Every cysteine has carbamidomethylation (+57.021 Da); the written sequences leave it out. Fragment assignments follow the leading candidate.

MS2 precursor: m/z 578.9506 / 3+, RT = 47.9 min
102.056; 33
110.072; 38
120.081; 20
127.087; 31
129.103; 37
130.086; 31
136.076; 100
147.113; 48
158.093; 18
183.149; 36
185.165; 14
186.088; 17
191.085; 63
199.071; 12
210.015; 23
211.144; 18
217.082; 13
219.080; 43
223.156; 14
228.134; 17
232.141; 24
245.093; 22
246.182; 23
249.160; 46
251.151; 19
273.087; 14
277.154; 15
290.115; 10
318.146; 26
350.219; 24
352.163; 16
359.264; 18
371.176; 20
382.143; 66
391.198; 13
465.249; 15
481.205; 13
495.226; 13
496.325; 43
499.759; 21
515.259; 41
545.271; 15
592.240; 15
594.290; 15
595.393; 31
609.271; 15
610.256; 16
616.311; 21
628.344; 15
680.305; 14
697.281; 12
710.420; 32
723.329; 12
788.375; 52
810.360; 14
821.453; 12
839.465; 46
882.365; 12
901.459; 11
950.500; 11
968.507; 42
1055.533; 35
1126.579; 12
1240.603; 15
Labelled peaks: y1 at 147.113, y2 at 246.182, y3 at 359.264, y4 at 496.325, y5 at 595.393, y6 at 710.420, y7 at 839.465, y8 at 968.507, y9 at 1055.533, y10 at 1126.579, b2 at 219.080, b3 at 382.143, b4 at 495.226, b5 at 609.271, b6 at 680.305, y1-H2O at 129.103, y1-NH3 at 130.086, y7-H2O at 821.453, y8-H2O at 950.500, b3-CH4SO at 318.146, b5-CH4SO at 545.271, b5-NH3 at 592.240, b6-CH4SO at 616.311, a2 at 191.085, int. NA-CO at 158.093, int. NA at 186.088, int. SE-H2O at 199.071, int. SE at 217.082, int. HI-CO at 223.156, int. IN at 228.134, int. YI-CO at 249.160, int. HI at 251.151, int. YI at 277.154, int. VHI at 350.219, int. DVH at 352.163, int. YIN at 391.198, int. DVHI at 465.249, int. EDVH at 481.205, immonium E at 102.056, immonium H at 110.072, immonium Y at 136.076
Candidate: M[Oxidation]AYINASEEDVHIVK - firm, 99%
Mods: oxidation on M1
Molecular formula: C75H119N19O26S
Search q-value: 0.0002
Source protein: Probable nitronate monooxygenase (CD630_21200, Q185Q7)
Residues: 251-265

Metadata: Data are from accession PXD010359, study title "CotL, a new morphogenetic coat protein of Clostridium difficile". The material is from Clostridioides difficile 630. Recorded for this sample: strain: 630; material: spores; extract: total spore proteins, urea 8 M. The proteins had been digested by trypsin. The mass spectrometer used was Q Exactive HF, with HCD as the fragmentation method.